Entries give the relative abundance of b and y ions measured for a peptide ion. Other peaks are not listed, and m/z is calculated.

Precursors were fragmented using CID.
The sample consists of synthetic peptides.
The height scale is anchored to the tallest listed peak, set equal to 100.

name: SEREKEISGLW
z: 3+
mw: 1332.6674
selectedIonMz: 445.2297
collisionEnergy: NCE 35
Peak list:
187.095: 1 [b3++]
205.097: 13 [y1]
217.082: 1 [b2]
315.664: 1 [b5++]
318.181: 1 [y2]
373.183: 1 [b3]
375.203: 1 [y3]
380.185: 1 [b6++]
416.732: 1 [y7++]
436.727: 1 [b7++]
462.235: 1 [y4]
480.243: 1 [b8++]
481.253: 1 [y8++]
502.226: 1 [b4]
508.754: 2 [b9++]
559.304: 1 [y9++]
565.296: 100 [b10++]
575.319: 1 [y5]
623.825: 1 [y10++]
630.321: 1 [b5]
704.361: 1 [y6]
759.363: 1 [b6]
832.456: 1 [y7]
872.447: 1 [b7]
959.479: 1 [b8]
961.499: 1 [y8]
1016.501: 1 [b9]

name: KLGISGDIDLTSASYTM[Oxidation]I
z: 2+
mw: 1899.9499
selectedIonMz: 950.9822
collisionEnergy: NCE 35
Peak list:
279.137: 8 [y2]
299.208: 1 [b3]
380.185: 33 [y3]
412.292: 12 [b4]
450.245: 1 [b9++]
499.324: 11 [b5]
543.248: 17 [y4]
556.345: 2 [b6]
557.311: 3 [b11++]
630.280: 33 [y5]
636.346: 2 [b13++]
671.372: 19 [b7]
701.317: 14 [y6]
761.393: 5 [b15++]
784.456: 49 [b8]
788.349: 43 [y7]
811.917: 19 [b16++]
885.435: 56 [b17++]
889.397: 49 [y8]
899.483: 34 [b9]
1002.481: 17 [y9]
1012.567: 71 [b10]
1113.615: 87 [b11]
1117.508: 19 [y10]
1200.647: 29 [b12]
1230.592: 8 [y11]
1271.684: 100 [b13]
1345.619: 1 [y12]
1358.716: 44 [b14]
1402.641: 6 [y13]
1489.673: 12 [y14]
1521.780: 59 [b15]
1602.757: 1 [y15]
1622.827: 34 [b16]
1659.778: 4 [y16]
1769.863: 1 [b17]
1772.862: 1 [y17]

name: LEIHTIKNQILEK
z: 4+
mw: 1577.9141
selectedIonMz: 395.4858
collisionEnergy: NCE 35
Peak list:
147.113: 7 [y1]
195.123: 1 [y3++]
243.134: 33 [b2]
247.142: 4 [b4++]
276.155: 3 [y2]
279.173: 1 [b7+++]
291.512: 1 [y7+++]
297.666: 3 [b5++]
317.187: 2 [b8+++]
329.206: 1 [y8+++]
354.208: 4 [b6++]
356.218: 2 [b3]
389.239: 53 [y3]
408.575: 3 [y10+++]
418.255: 2 [b7++]
435.263: 5 [b11+++]
436.764: 2 [y7++]
446.270: 100 [y11+++]
475.277: 3 [b8++]
478.277: 9 [b12+++]
489.284: 65 [y12+++]
493.277: 11 [b4]
493.306: 11 [y8++]
502.324: 5 [y4]
539.306: 4 [b9++]
543.830: 25 [y9++]
594.325: 1 [b5]
595.848: 6 [b10++]
612.359: 5 [y10++]
630.382: 1 [y5]
652.390: 3 [b11++]
707.409: 1 [b6]
733.422: 1 [y12++]
744.425: 1 [y6]
872.520: 1 [y7]
949.547: 1 [b8]

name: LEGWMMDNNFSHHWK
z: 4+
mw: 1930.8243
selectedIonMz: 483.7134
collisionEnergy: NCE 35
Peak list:
147.113: 1 [y1]
157.422: 2 [y3+++]
167.100: 1 [y2++]
203.108: 1 [y4+++]
232.119: 1 [y5+++]
235.629: 1 [y3++]
243.134: 9 [b2]
281.142: 1 [y6+++]
300.155: 2 [b3]
304.159: 1 [y4++]
319.156: 1 [y7+++]
333.192: 1 [y2]
347.675: 1 [y5++]
357.170: 3 [y8+++]
395.513: 10 [y9+++]
421.209: 4 [y6++]
439.193: 33 [y10+++]
470.251: 4 [y3]
478.230: 2 [y7++]
533.887: 1 [b13+++]
535.252: 17 [y8++]
544.899: 3 [y12+++]
563.906: 26 [y13+++]
592.765: 100 [y9++]
606.921: 3 [y14+++]
607.310: 3 [y4]
617.275: 44 [b5]
658.285: 100 [y10++]
694.342: 1 [y5]
723.806: 11 [y11++]
748.316: 3 [b6]
800.327: 1 [b13++]
845.356: 1 [y13++]
863.343: 1 [b7]
977.386: 1 [b8]
1091.428: 1 [b9]

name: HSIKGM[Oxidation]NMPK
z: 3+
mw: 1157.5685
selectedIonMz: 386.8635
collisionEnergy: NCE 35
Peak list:
113.053: 2 [b2++]
147.113: 6 [y1]
188.107: 1 [y3++]
225.098: 16 [b2]
233.642: 2 [b4++]
244.166: 29 [y2]
245.128: 5 [y4++]
262.153: 3 [b5++]
318.646: 3 [y5++]
338.182: 23 [b3]
347.157: 9 [y6++]
375.206: 100 [y3]
392.692: 5 [b7++]
411.204: 13 [y7++]
458.212: 19 [b8++]
466.277: 24 [b4]
467.746: 16 [y8++]
489.249: 5 [y4]
506.739: 20 [b9++]
511.262: 47 [y9++]
523.299: 3 [b5]
636.284: 4 [y5]
670.334: 1 [b6]
693.306: 21 [y6]
784.377: 1 [b7]
821.401: 2 [y7]
915.418: 1 [b8]

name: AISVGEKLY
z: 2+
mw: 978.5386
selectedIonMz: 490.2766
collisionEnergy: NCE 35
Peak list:
182.081: 15 [y1]
185.128: 25 [b2]
272.160: 10 [b3]
295.165: 6 [y2]
305.166: 1 [y5++]
343.198: 4 [b7++]
371.229: 7 [b4]
398.216: 14 [y7++]
399.740: 5 [b8++]
423.260: 7 [y3]
428.250: 4 [b5]
454.758: 3 [y8++]
552.303: 10 [y4]
557.293: 3 [b6]
609.324: 80 [y5]
685.388: 8 [b7]
708.393: 18 [y6]
795.425: 100 [y7]
798.472: 34 [b8]
908.509: 1 [y8]

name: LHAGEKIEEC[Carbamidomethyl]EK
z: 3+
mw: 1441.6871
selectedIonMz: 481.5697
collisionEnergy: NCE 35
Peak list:
138.581: 1 [y2++]
147.113: 1 [y1]
190.108: 1 [b4++]
218.597: 1 [y3++]
251.150: 24 [b2]
276.155: 1 [y2]
318.677: 1 [b6++]
322.187: 5 [b3]
375.219: 2 [b7++]
379.209: 1 [b4]
404.181: 4 [y6++]
436.186: 3 [y3]
439.740: 1 [b8++]
468.229: 2 [y7++]
504.261: 1 [b9++]
508.251: 2 [b5]
532.750: 1 [y8++]
561.261: 11 [y9++]
565.229: 5 [y4]
584.277: 1 [b10++]
596.779: 100 [y10++]
636.346: 4 [b6]
648.798: 2 [b11++]
665.309: 7 [y11++]
694.271: 9 [y5]
749.430: 1 [b7]
807.355: 3 [y6]
878.473: 1 [b8]
935.450: 1 [y7]
1007.516: 1 [b9]
1064.493: 1 [y8]
1121.514: 1 [y9]

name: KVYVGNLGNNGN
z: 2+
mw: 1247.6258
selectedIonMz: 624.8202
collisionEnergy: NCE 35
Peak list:
190.082: 4 [y2]
228.171: 10 [b2]
304.125: 7 [y3]
331.187: 1 [b6++]
391.234: 30 [b3]
416.240: 4 [b8++]
418.168: 11 [y4]
473.261: 12 [b9++]
475.190: 50 [y5]
490.302: 72 [b4]
530.283: 20 [b10++]
547.324: 23 [b5]
558.793: 100 [b11++]
588.274: 43 [y6]
661.367: 21 [b6]
702.317: 10 [y7]
759.338: 74 [y8]
774.451: 66 [b7]
831.472: 16 [b8]
858.406: 55 [y9]
945.515: 23 [b9]
1021.470: 29 [y10]
1059.558: 17 [b10]
1116.580: 20 [b11]
1120.538: 14 [y11]